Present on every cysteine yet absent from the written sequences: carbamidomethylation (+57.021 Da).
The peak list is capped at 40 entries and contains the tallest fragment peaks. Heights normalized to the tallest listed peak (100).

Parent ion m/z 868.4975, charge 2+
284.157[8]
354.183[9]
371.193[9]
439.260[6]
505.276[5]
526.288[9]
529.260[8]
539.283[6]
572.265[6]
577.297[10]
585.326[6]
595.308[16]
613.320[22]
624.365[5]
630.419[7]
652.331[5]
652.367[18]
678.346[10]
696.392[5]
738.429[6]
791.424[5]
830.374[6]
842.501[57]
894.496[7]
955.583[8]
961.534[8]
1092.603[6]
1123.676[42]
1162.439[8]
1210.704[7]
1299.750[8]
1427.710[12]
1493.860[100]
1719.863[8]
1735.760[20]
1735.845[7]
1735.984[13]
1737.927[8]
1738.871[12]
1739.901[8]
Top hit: LEPVSSPAIPN[+0.9840]GTLVIK (90%)
Mods: deamidation on N11; Chemical formula: C79H134N18O25; Monoisotopic mass: 1734.9768 Da; Precursor mass error: +2.1 ppm; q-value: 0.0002; Protein: Imidazolonepropionase related amidohydrolase (CCNA_02051, A0A0H3C8U8); Protein positions: 30-46; Precursor neutral mass: 1734.980 Da
Ions assigned:
internal PVSS	371.193
b4	439.260
b5	526.288
internal PVSSPA	539.283
a6	585.326
b6-18	595.308
b6	613.320
y6	630.419
y15-18(2+)	738.429
y8	842.501
b9	894.496
y9	955.583
y11	1123.676
y12	1210.704
y15	1493.860
prec	1735.984

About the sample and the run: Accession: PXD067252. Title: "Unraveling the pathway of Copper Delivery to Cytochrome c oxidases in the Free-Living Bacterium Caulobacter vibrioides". The sample was sourced from Caulobacter vibrioides NA1000. Sample details: strain: NA1000; material: whole cells. The peptides come from proteins digested with trypsin. For these measurements the instrument was timsTOF Pro.